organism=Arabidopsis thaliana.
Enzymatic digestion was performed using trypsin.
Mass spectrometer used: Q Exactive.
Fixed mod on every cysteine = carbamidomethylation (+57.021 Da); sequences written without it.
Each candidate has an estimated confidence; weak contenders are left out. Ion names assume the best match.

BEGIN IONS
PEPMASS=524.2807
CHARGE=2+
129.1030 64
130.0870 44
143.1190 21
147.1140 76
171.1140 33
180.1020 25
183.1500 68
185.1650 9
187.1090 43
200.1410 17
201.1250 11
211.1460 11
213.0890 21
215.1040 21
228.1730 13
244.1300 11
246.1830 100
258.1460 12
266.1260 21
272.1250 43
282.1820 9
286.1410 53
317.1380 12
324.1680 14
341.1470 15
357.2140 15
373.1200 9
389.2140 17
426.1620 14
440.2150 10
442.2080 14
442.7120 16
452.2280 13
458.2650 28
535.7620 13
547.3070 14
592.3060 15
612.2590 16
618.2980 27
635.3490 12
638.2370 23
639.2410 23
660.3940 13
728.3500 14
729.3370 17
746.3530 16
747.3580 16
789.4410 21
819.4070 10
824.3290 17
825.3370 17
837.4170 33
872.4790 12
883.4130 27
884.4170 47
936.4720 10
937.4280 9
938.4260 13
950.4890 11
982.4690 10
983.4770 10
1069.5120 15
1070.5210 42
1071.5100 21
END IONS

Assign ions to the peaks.
y1 147.11
a2 183.15
y1-H2O 129.10
b8-NH3 884.42
y1-NH3 130.09
y7 837.42
y3 389.21
y5 635.35
y2-NH3 258.15
b2 211.15
y8 950.49
y7-H2O 819.41

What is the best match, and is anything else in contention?
- PISDFVNQK [high]

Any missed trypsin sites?
Missed sites: 0.

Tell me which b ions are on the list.
b2.

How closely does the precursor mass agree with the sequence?
The computed m/z is 524.2771; the error is therefore +6.9 ppm.